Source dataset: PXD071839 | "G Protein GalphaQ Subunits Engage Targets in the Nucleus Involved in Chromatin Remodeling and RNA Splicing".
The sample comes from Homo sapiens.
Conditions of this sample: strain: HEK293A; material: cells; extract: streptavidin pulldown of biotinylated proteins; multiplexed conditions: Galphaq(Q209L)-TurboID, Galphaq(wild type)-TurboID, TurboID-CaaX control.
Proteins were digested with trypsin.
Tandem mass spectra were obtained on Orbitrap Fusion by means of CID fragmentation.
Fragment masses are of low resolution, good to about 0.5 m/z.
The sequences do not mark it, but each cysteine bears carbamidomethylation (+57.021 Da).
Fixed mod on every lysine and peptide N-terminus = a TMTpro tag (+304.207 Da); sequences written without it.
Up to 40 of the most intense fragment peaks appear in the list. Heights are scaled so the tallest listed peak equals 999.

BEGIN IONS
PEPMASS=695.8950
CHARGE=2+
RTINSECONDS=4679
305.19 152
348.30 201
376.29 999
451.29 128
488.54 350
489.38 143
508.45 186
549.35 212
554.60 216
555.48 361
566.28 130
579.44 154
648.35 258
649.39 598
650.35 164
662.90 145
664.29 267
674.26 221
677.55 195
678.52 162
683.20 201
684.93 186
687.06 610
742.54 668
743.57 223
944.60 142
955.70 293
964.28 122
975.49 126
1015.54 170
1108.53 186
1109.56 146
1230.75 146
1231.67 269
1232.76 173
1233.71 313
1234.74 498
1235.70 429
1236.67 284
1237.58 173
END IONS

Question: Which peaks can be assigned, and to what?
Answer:
mz,ion
451.29,y1
508.45,y2
579.44,y3
742.54,y4
944.60,y6
1015.54,y7
376.29,b1
649.39,b4
348.30,a1
687.06,parent-H2O++
650.35,b4 M+1
743.57,y4 M+1

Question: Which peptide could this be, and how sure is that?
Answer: AASDYAGK 99%

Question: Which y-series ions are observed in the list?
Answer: y1, y2, y3, y4, y6 and y7.

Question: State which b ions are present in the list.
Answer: b1 and b4.